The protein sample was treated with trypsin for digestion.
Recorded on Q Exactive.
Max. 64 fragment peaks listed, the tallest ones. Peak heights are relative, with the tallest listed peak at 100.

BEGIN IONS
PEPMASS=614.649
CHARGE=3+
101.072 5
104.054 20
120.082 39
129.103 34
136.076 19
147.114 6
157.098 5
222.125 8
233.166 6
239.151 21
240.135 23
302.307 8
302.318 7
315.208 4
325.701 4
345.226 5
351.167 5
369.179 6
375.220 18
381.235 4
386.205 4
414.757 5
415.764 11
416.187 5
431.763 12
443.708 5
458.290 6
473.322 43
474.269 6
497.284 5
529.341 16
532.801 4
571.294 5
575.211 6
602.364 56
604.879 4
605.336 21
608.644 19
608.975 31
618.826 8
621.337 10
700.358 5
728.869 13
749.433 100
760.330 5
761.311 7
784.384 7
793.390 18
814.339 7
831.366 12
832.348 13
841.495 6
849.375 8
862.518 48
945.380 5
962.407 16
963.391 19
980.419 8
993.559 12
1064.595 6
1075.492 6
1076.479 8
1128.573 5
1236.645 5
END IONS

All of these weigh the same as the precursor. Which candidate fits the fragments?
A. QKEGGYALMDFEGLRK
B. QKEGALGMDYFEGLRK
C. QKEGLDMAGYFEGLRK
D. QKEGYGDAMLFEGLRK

D

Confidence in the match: 99%
Annotated peaks: 147.11 (y1), 473.32 (y4), 602.36 (y5), 749.43 (y6), 375.22 (y6++), 862.52 (y7), 431.76 (y7++), 993.56 (y8), 497.28 (y8++), 1064.60 (y9), 532.80 (y9++), 1236.65 (y11), 618.83 (y11++), 700.36 (y12++), 728.87 (y13++), 793.39 (y14++), 386.21 (b3), 849.38 (b8), 980.42 (b9), 129.10 (y1-H2O), 784.38 (y14-H2O++), 239.15 (b2-H2O), 240.14 (b2-NH3), 369.18 (b3-NH3), 760.33 (b7-H2O), 761.31 (b7-NH3), 831.37 (b8-H2O), 832.35 (b8-NH3), 416.19 (b8-H2O++), 962.41 (b9-H2O), 963.39 (b9-NH3), 1075.49 (b10-H2O), 1076.48 (b10-NH3), 101.07 (a1), 608.64 (prec-H2O+++), 608.98 (prec-NH3+++), 104.05 (imm. M), 120.08 (imm. F), 136.08 (imm. Y)